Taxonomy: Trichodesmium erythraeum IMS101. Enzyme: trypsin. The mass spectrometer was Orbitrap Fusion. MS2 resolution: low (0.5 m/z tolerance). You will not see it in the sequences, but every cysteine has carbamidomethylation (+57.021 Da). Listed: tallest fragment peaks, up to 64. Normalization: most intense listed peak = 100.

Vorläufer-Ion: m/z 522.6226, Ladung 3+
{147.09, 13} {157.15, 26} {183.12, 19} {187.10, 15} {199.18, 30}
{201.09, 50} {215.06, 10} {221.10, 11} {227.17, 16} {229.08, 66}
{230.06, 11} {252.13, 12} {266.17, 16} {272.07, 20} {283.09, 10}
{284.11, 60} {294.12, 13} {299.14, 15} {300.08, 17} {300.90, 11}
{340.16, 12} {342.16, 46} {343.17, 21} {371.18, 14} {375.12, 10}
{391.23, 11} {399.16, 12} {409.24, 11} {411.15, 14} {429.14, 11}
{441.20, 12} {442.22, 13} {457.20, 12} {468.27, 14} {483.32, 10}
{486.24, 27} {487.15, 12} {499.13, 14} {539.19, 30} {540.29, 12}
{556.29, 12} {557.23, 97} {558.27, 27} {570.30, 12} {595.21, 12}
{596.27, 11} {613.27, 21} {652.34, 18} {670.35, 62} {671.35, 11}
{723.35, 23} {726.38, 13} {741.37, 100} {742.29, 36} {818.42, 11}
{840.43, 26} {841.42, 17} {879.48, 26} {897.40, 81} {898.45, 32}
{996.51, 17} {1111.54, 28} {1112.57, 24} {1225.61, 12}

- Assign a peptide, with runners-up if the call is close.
  LDLLDVGVAIASDHK, probability 0.99

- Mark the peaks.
  y_1 147.09
a_2 201.09
b_2 229.08
y_2-H2O 266.17
y_2 284.11
y_9 3+ 300.08
b_3 342.16
y_7 2+ or y_11 3+ 371.18
y_3 399.16
y_4 486.24
y_5-H2O 539.19
y_5-H2O iso1 540.29
y_11 2+ 556.29
y_5 557.23
y_5 iso1 558.27
b_5 570.30
y_12 2+ 613.27
y_6 670.35
y_6 iso1 671.35
y_7-H2O 723.35
b_7 726.38
y_7 741.37
y_7 iso1 742.29
y_8 840.43
y_8 iso1 841.42
y_9-H2O 879.48
y_9 897.40
y_9 iso1 898.45
y_10 996.51
y_11 1111.54
y_11 iso1 1112.57